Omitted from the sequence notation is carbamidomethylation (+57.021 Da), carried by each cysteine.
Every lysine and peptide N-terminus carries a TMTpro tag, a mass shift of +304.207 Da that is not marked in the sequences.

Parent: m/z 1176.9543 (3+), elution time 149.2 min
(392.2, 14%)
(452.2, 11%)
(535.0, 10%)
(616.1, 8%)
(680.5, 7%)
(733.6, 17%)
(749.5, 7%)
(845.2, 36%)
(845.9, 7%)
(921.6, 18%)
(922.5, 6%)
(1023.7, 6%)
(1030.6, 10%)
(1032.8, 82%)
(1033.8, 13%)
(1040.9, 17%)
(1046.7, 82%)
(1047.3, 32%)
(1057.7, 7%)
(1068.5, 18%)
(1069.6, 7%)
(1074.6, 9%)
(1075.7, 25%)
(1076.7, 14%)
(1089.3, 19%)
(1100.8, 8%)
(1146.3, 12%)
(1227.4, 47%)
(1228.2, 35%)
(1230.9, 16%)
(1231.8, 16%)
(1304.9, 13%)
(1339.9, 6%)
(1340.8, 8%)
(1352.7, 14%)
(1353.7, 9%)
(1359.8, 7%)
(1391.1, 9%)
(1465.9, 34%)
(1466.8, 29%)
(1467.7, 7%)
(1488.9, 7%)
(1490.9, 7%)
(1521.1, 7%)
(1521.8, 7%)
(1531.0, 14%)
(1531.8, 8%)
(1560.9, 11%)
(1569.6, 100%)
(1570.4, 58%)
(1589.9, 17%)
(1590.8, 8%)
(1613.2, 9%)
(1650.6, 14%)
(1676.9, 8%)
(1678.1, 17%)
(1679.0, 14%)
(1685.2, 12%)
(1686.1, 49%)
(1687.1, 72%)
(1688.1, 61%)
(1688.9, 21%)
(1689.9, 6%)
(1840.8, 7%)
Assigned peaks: 1030.6 (y5) | 1230.9 (y7 +SI) | 616.1 (y7++) | 1359.8 (y8 +E) | 680.5 (y8++) | 1488.9 (y9 +E) | 1589.9 (y10 +T) | 1688.9 (y11 +V) | 845.2 (y11++) | 1032.8 (y14++ +PYD) | 1089.3 (y15++ +L) | 1146.3 (y16++ +N) | 1304.9 (y19++ +FLG) | 1391.1 (y21++ +TA) | 1521.1 (y23++ +PY) | 1569.6 (y24++ +P) | 1046.7 (y24+++) | 392.2 (b1 +S) | 749.5 (b4 +PPY) | 921.6 (b6 +TA) | 1068.5 (b7 +F) | 535.0 (b7++) | 1352.7 (b10 +LGN) | 1465.9 (b11 +L) | 733.6 (b11++) | 1840.8 (b14 +PYD) | 1531.0 (b22++) | 1678.1 (b24++ +FF) | 1023.7 (y14-H2O++) | 1521.8 (b22-H2O++) | 922.5 (b6 iso1) | 1069.6 (b7 iso1) | 1353.7 (b10 iso1) | 1466.8 (b11 iso1) | 1590.8 (y10 iso1) | 1689.9 (y11 iso1)
Top hit: SPPYTAFLGNLPYDVTEESIKEFFR
Estimated probability: 99%
Chemical formula: C153[13C]14H248N32[15N]4O47
Precursor error: -1.8 ppm
Cleavages seen: 16 of 24
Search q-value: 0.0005
From protein: Eukaryotic translation initiation factor 4B (EIF4B, P23588)
Residues: 93-117
Precursor neutral mass: 3527.841 Da

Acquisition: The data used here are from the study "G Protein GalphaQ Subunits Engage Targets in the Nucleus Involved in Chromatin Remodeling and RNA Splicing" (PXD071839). The biological material was derived from Homo sapiens. Cleaved with trypsin. Precursors were fragmented using CID; instrument: Orbitrap Fusion. Low-resolution MS/MS; allow 0.5 m/z on fragment masses.